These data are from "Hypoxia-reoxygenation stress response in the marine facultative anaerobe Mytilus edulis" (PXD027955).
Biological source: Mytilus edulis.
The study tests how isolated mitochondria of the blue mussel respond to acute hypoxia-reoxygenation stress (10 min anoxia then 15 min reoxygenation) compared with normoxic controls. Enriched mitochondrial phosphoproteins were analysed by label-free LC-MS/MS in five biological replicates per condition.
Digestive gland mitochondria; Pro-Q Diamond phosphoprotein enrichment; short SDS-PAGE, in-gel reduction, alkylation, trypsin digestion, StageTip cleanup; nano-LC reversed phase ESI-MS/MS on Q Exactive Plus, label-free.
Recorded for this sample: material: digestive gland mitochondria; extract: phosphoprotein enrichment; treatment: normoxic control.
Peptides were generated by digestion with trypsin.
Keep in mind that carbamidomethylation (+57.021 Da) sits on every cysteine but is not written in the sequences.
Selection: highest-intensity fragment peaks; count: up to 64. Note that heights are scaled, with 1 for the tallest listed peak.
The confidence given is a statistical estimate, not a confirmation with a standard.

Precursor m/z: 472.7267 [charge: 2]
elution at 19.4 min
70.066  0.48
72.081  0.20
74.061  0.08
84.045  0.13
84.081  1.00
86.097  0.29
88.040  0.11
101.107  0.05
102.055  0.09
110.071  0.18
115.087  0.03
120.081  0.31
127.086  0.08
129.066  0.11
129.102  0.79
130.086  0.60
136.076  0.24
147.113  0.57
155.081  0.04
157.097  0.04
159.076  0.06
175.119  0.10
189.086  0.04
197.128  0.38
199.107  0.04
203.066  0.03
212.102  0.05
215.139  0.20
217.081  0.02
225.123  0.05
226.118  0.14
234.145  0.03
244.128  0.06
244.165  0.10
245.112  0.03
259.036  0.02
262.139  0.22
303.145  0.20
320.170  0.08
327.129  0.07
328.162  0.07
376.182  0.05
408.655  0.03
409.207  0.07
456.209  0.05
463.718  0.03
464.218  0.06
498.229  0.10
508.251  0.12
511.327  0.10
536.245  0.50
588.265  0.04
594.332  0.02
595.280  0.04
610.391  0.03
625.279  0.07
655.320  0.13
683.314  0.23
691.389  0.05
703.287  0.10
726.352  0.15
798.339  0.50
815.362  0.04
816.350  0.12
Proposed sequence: YRSEFDK
Confidence: fairly high
Modified residues: none
Monoisotopic mass: 943.4399 Da
Error: -1.2 ppm
Share of listed intensity explained: 61%
Cleavages seen: 4 of 6
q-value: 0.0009
Observed mass: 943.439 Da
Stretches of unproven order: Y1-R2, S3-E4
Peak identities: 84.08 is immonium K-NH3 | 129.10 is y1-H2O | 130.09 is y1-NH3 | 147.11 is y1 | 536.25 is b4 | 798.34 is b6 | 120.08 is immonium F | 136.08 is immonium Y | 683.31 is b5 | 262.14 is y2 | 303.15 is b2-NH3 | 655.32 is a5 | 84.05 is immonium E-H2O | 508.25 is a4 | 88.04 is immonium D | 102.06 is immonium E | 320.17 is b2 | 625.28 is y5 | 409.21 is y3 | 244.13 is y2-H2O | 101.11 is immonium K | 463.72 is prec-H2O^2+ | 245.11 is y2-NH3